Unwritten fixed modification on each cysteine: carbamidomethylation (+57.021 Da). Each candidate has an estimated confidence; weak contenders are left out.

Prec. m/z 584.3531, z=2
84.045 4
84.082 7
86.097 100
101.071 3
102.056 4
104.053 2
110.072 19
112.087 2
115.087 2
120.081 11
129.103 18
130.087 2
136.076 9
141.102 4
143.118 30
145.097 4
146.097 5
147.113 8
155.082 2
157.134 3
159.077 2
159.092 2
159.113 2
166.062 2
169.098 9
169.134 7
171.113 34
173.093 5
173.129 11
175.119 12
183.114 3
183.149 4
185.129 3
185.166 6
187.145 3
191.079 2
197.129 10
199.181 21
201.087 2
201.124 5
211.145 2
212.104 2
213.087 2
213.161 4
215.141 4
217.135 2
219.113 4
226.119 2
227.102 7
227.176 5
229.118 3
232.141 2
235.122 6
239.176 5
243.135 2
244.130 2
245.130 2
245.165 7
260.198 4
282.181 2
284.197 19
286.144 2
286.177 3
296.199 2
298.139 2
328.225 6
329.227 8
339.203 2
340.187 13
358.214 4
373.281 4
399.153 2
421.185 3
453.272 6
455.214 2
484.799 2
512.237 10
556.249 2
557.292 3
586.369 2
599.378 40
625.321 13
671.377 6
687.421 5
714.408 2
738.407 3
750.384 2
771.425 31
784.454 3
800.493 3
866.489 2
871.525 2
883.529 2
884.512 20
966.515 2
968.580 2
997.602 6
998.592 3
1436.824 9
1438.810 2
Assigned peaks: 147.113 [y1], 260.198 [y2], 373.281 [y3], 599.378 [y5], 714.408 [y6], 771.425 [y7], 884.512 [y8], 997.602 [y9], 171.113 [b2], 284.197 [b3], 129.103 [y1-18], 130.087 [y1-17], 143.118 [a2], 185.166 [int(VI-28)], 199.181 [int(II-28)], 213.087 [int(DP)], 213.161 [int(VI)], 215.141 [int(EL-28)], 227.102 [int(PE)], 227.176 [int(II)], 243.135 [int(EL)], 340.187 [int(PEL)], 399.153 [int(GDPE)], 453.272 [int(PELI)], 455.214 [int(DPEL)], 84.045 [imm(E-18)], 84.082 [imm(K-17)], 86.097 [imm(L/I)], 102.056 [imm(E)]
Match: AVIIGDPELIK [99%]
PTMs: none | Elemental formula: C54H94N12O16 | Calculated monoisotopic mass: 1166.6911 Da | Share of listed intensity explained: 58% | Bond coverage: 8 of 10 | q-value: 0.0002 | Source protein: Valine dehydrogenase (vdh5, A0ABY3Z313) | Protein positions: 95-105 | Neutral mass: 1166.692 Da

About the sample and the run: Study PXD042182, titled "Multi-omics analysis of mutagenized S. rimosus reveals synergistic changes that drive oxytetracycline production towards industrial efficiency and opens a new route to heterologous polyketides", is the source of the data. The biological source of the sample is Streptomyces rimosus subsp. rimosus. Sample conditions: material: cells. Digestion protease: trypsin. Tandem mass spectra were obtained on Q Exactive HF. Multiply charged fragments may be listed at their singly charged m/z, since the data were charge-deconvoluted.